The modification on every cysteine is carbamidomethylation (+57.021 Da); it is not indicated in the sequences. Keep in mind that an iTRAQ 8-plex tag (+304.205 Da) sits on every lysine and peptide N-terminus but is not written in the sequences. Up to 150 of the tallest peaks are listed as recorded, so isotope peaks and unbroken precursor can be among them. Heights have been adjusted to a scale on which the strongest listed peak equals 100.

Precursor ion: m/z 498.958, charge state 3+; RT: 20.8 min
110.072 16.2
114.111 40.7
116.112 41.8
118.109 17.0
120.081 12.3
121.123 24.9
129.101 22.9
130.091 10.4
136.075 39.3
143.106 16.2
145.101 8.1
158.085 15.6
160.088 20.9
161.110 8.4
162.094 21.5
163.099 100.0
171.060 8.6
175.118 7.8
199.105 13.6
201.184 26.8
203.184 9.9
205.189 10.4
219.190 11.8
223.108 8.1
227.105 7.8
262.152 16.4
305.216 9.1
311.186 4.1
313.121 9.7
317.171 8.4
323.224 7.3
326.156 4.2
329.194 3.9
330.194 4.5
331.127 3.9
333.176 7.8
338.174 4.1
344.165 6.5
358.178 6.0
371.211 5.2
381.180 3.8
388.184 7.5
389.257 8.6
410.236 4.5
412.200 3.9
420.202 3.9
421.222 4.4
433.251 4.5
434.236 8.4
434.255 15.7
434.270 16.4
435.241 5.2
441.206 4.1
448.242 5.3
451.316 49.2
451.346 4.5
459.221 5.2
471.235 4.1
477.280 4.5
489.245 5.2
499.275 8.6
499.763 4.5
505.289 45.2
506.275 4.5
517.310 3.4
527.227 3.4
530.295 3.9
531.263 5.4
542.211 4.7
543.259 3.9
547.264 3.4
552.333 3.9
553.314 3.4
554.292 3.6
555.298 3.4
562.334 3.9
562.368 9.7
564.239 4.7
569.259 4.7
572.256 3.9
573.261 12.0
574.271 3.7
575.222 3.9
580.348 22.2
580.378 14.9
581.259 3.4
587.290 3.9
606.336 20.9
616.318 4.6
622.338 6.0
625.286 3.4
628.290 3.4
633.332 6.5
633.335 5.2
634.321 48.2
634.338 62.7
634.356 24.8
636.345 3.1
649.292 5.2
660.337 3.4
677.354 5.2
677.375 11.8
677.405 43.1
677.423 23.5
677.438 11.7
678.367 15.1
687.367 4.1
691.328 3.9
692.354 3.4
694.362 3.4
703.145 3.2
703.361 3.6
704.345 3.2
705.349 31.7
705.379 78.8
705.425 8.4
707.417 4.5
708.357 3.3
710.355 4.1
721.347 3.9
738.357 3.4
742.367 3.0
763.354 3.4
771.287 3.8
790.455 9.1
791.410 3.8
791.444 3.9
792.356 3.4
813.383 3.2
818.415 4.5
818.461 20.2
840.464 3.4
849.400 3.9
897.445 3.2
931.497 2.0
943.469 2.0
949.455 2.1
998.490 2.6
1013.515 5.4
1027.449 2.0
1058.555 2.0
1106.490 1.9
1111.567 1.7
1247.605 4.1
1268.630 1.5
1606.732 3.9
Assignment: EAEALPEK - high, 99%
Molecular formula: C52[13C]14H111N15[15N]2O21
Protein: Caveolae associated protein 1 (CAVIN1, A0ABI7WNE3)
Protein positions: 174-181
Residues the ladder does not order: P6-E7
Annotated peaks: 705.379 (b4+), 634.338 (b3+), 451.316 (y1+), 505.289 (b2+), 677.405 (y3+), 116.112 (reporter ion), 114.111 (reporter ion), 121.123 (reporter ion), 606.336 (a3+), 818.461 (b5+), 118.109 (reporter ion), 434.255 (b1+), 677.375 (a4+), 790.455 (a5+), 616.318 (b3-H2O+), 687.367 (b4-H2O+)

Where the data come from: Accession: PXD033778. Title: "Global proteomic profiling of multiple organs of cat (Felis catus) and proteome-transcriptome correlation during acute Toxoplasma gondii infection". The biological material was derived from Felis catus. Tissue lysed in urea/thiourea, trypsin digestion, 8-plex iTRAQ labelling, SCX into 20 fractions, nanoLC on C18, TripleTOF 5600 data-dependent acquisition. Recorded for this sample: time: 7 days post-infection. The sample was digested using trypsin. For these measurements the instrument was TripleTOF 5600.